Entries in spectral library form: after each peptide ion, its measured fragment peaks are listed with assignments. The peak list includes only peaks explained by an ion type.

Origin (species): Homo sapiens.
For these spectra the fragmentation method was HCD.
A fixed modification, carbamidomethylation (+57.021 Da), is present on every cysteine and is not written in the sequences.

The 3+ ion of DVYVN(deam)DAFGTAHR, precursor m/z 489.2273
  159.077 7.7 (int. GT)
  175.119 27.2 (y1)
  187.107 100.0 (a2)
  215.101 21.6 (b2)
  231.060 13.0 (int. N(deam)D)
  235.144 61.4 (int. VY-CO)
  263.139 10.9 (int. VY)
  302.098 11.3 (int. N(deam)DA)
  378.165 5.4 (b3)
  380.199 10.1 (y7 2+)
  383.214 8.9 (y3)
  437.708 4.9 (y8 2+)
  484.260 8.9 (y4)
  495.223 23.9 (y9 2+)
  541.281 43.5 (y5)
  544.757 18.6 (y10 2+)
  688.353 28.1 (y6)
  759.392 36.1 (y7)
  989.439 64.5 (y9)
Match confidence: confident

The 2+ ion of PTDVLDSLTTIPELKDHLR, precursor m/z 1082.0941
  110.072 3.8 (imm(H))
  171.114 4.9 (a2)
  175.119 10.1 (y1)
  181.098 3.3 (b2-H2O)
  199.108 5.2 (b2)
  288.204 2.9 (y2)
  296.126 15.4 (b3-H2O)
  314.136 46.7 (b3)
  328.191 3.2 (int. DVL)
  385.210 22.4 (a4)
  413.207 19.3 (b4)
  425.264 49.5 (y3)
  498.296 4.9 (a5)
  526.292 9.4 (b5)
  540.289 10.5 (y4)
  623.306 12.4 (b6-H2O)
  641.320 22.1 (b6)
  668.381 3.4 (y5)
  710.339 5.3 (b7-H2O)
  781.472 10.1 (y6)
  841.431 5.0 (b8)
  989.551 3.3 (y8-H2O)
  990.542 3.8 (y8-NH3)
  1007.566 100.0 (y8)
  1025.517 3.7 (b10-H2O)
  1120.649 18.3 (y9)
  1221.704 21.1 (y10)
  1322.757 33.1 (y11)
  1435.844 4.0 (y12)
  1522.848 10.0 (y13)
  1637.899 3.8 (y14)
Match confidence: confident

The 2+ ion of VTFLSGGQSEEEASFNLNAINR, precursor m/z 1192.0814
  120.081 100.0 (imm(F))
  158.094 7.2 (y1-NH3)
  175.119 30.0 (y1)
  183.114 12.9 (b2-H2O)
  186.088 11.4 (int. GQ)
  201.123 6.4 (b2)
  221.129 12.5 (int. TF-CO)
  249.124 7.0 (int. TF)
  272.134 11.5 (y2-NH3)
  289.161 55.5 (y2)
  330.142 10.2 (int. SGGQ)
  330.180 79.6 (b3-H2O)
  348.195 10.2 (b3)
  402.245 38.0 (y3)
  473.283 47.7 (y4)
  587.322 83.0 (y5)
  644.350 11.2 (b7-H2O)
  700.411 37.6 (y6)
  814.458 73.9 (y7)
  961.518 39.3 (y8)
  1048.559 86.1 (y9)
  1119.595 58.2 (y10)
  1248.636 33.4 (y11)
  1377.675 15.9 (y12)
  1593.747 34.2 (y14)
Match confidence: confident

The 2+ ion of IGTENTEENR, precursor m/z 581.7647
  141.064 5.9 (int. GT-H2O)
  143.117 7.5 (a2)
  159.075 9.0 (int. GT)
  171.111 9.0 (b2)
  175.117 24.4 (y1)
  203.101 16.8 (int. TE-CO)
  213.085 10.8 (int. TE-H2O)
  231.095 10.0 (int. TE)
  254.148 7.9 (b3-H2O)
  289.159 70.0 (y2)
  400.194 10.9 (y3-H2O)
  418.200 49.0 (y3)
  516.219 32.9 (y9-H2O 2+)
  547.245 52.3 (y4)
  572.762 14.6 (p-H2O 2+)
  648.290 76.4 (y5)
  744.316 12.0 (y6-H2O)
  745.306 52.2 (y6-NH3)
  762.333 100.0 (y6)
  857.338 8.5 (b8-NH3)
  873.365 14.3 (y7-H2O)
  891.375 30.0 (y7)
  992.419 10.8 (y8)
  1049.442 69.4 (y9)
Match confidence: confident

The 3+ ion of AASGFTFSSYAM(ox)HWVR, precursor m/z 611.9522
  110.072 14.9 (imm(H))
  115.087 52.8 (a2)
  120.081 100.0 (imm(F))
  136.076 15.2 (imm(Y))
  143.082 37.8 (b2)
  175.119 22.2 (y1)
  221.129 38.2 (int. FT-CO)
  230.114 7.0 (b3)
  231.113 8.1 (int. FT-H2O)
  235.108 12.0 (int. FS)
  249.124 19.7 (int. FT)
  269.125 7.4 (b4-H2O)
  274.119 8.3 (int. SGF-H2O)
  274.188 13.2 (y2)
  292.129 11.5 (int. SGF)
  460.267 24.2 (y3)
  576.766 17.4 (y9 2+)
  597.326 27.6 (y4)
  650.300 19.8 (y10 2+)
  700.824 18.9 (y11 2+)
  815.398 37.7 (y6)
  978.465 25.3 (y7)
  1065.494 35.3 (y8)
  1152.526 66.3 (y9)
  1299.595 20.9 (y10)
  1400.641 8.5 (y11)
Match confidence: confident

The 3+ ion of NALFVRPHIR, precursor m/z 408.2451
  120.081 15.8 (imm(F))
  158.093 34.6 (a2)
  175.119 35.0 (y1)
  186.088 13.0 (b2)
  233.165 9.4 (int. LF-CO)
  235.119 5.4 (int. PH)
  261.160 5.9 (int. LF)
  282.145 3.9 (b3-NH3)
  288.204 4.3 (y2)
  299.172 7.6 (b3)
  339.712 7.9 (y5 2+)
  389.246 26.9 (y6 2+)
  403.246 6.6 (int. FVR)
  454.268 8.3 (y7-NH3 2+)
  462.781 100.0 (y7 2+)
  510.811 4.7 (y8-NH3 2+)
  516.331 4.4 (int. LFVR)
  519.323 64.5 (y8 2+)
  522.316 40.2 (y4)
  554.841 15.0 (y9 2+)
  661.390 9.1 (y5-NH3)
  760.459 9.5 (y6-NH3)
Match confidence: confident